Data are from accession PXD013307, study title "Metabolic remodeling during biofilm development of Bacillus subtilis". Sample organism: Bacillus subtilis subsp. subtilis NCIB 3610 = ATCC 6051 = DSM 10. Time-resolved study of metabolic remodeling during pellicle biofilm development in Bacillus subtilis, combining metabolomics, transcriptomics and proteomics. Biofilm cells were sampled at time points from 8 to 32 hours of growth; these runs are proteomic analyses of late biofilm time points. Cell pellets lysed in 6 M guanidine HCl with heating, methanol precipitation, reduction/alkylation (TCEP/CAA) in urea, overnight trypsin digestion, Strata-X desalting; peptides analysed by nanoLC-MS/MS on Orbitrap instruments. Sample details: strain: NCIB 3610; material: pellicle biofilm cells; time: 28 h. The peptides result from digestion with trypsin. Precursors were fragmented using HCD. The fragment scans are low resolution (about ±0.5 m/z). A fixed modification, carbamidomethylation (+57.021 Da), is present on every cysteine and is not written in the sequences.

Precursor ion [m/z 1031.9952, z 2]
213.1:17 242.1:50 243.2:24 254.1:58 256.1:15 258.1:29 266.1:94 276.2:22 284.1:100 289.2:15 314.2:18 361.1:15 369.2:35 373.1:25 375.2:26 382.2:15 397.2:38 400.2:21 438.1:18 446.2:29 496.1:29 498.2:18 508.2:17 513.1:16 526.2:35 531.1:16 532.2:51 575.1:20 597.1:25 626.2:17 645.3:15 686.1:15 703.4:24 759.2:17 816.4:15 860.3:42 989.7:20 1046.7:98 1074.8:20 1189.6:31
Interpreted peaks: b3-H2O+ = 254.1; y10+ = 1189.6; y2-H2O+ = 258.1; y4+ = 446.2; y3+ = 375.2; y6+ = 703.4; y2+ = 276.2; b4+ = 400.2; b5-H2O+ = 513.1; y7+ = 816.4; b4-H2O+ = 382.2
Best candidate: GTLQMLTEDEEIQEAVEK [high]
Chemical formula: C86H143N21O35S; Error: -0.9 ppm; Matched intensity: 24%; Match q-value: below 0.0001; Protein match: Polyketide synthase PksN (pksN, O31782); Organism: Bacillus subtilis; Residues whose order the peaks leave open: G1-Q4, M5-E8, D9-E11, Q13-E14, E17-K18